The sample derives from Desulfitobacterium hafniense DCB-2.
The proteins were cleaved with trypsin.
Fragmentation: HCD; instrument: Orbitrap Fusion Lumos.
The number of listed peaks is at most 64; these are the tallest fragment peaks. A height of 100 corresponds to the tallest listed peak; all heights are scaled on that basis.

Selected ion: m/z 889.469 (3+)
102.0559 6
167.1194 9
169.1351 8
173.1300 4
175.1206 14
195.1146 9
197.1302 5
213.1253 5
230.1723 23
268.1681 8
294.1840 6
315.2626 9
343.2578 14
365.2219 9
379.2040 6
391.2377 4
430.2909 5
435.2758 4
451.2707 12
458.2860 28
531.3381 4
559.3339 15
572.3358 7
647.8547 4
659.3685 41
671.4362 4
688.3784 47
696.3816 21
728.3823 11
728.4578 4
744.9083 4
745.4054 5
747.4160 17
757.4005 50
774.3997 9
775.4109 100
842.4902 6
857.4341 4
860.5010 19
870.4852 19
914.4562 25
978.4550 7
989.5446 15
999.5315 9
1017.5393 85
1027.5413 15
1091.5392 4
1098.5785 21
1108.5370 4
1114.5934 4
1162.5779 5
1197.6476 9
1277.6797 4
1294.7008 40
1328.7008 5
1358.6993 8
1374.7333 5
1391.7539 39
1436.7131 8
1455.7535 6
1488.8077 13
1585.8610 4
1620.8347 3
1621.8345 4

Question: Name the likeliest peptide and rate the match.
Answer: {"(tmt)-LDTESIEPPPPVALGM(ox)DSHFIR": 0.99}

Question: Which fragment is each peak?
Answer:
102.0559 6 imm(E)
167.1194 9 internal PP-CO
169.1351 8 internal PV-CO
173.1300 4 n/a
175.1206 14 y1
195.1146 9 internal PP
197.1302 5 internal PV
213.1253 5 n/a
230.1723 23 tag ion
268.1681 8 internal PVA
294.1840 6 internal PPV
315.2626 9 a1
343.2578 14 b1
365.2219 9 internal PPVA
379.2040 6 n/a
391.2377 4 internal PPPV
430.2909 5 a2
435.2758 4 y3
451.2707 12 n/a
458.2860 28 b2
531.3381 4 a3
559.3339 15 b3
572.3358 7 y4
647.8547 4 n/a
659.3685 41 y5
671.4362 4 n/a
688.3784 47 b4
696.3816 21 y13-CH4SO^2+
728.3823 11 y13^2+
728.4578 4 n/a
744.9083 4 n/a
745.4054 5 n/a
747.4160 17 a5
757.4005 50 b5-H2O
774.3997 9 y6
775.4109 100 b5
842.4902 6 n/a
857.4341 4 y7-CH4SO
860.5010 19 n/a
870.4852 19 b6-H2O
914.4562 25 y8-CH4SO
978.4550 7 y8
989.5446 15 a7
999.5315 9 b7-H2O
1017.5393 85 b7
1027.5413 15 y9-CH4SO
1091.5392 4 y9
1098.5785 21 y10-CH4SO
1108.5370 4 n/a
1114.5934 4 b8
1162.5779 5 y10
1197.6476 9 y11-CH4SO
1277.6797 4 n/a
1294.7008 40 y12-CH4SO
1328.7008 5 n/a
1358.6993 8 y12
1374.7333 5 n/a
1391.7539 39 y13-CH4SO
1436.7131 8 n/a
1455.7535 6 y13
1488.8077 13 y14-CH4SO
1585.8610 4 y15-CH4SO
1620.8347 3 n/a
1621.8345 4 n/a

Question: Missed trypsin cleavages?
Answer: Count: 0.

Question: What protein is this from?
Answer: Chemotaxis protein CheW (Dhaf_4154, B8FTS0), residues 98 to 119.

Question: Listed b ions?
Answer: b1, b2, b3, b4, b5, b7 and b8.

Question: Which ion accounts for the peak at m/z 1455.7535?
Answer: What appears at m/z 1455.7535 is y13, namely the last 13 residues (PPVALGMDSHFIR), charge 1+.